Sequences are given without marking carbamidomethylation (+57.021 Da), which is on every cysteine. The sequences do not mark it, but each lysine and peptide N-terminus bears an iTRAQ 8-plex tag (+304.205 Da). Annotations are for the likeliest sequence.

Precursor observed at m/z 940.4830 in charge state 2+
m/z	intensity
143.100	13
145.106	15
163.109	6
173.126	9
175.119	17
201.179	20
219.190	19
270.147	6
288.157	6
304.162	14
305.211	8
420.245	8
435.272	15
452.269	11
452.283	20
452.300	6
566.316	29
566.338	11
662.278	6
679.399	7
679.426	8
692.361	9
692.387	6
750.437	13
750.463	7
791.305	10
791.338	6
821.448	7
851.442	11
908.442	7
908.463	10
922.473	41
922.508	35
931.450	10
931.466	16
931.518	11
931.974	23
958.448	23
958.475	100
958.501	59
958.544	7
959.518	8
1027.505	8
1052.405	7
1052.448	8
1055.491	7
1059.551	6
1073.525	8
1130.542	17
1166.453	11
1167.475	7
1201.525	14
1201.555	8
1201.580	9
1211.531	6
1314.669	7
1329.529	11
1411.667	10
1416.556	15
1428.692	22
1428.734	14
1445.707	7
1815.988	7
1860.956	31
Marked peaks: 958.475 is y7; 922.508 is b6; 566.316 is b2; 931.974 is p-NH3^2; 1428.692 is y12; 452.283 is b1; 175.119 is y1; 1130.542 is y9; 931.466 is p-H2O^2; 435.272 is y3; 750.437 is b4; 1411.667 is y12-NH3; 692.361 is y5; 305.211 is whole tag; 1201.555 is y10; 1314.669 is y11; 679.399 is b3; 1055.491 is y8-H2O; 1445.707 is b10; 1059.551 is b7
Peptide: FNLAGN(+0.98)HEQEFLR (98%)
Modifications: deamidation on N6
Explained intensity: 41%
Bond coverage: 9 of 12
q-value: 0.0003
Residues the ladder does not order: G5-N6, Q9-E10, F11-L12

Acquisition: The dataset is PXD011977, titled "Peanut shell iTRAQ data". Sample from Arachis hypogaea. Digestion protease: trypsin. For these measurements the instrument was TripleTOF 5600.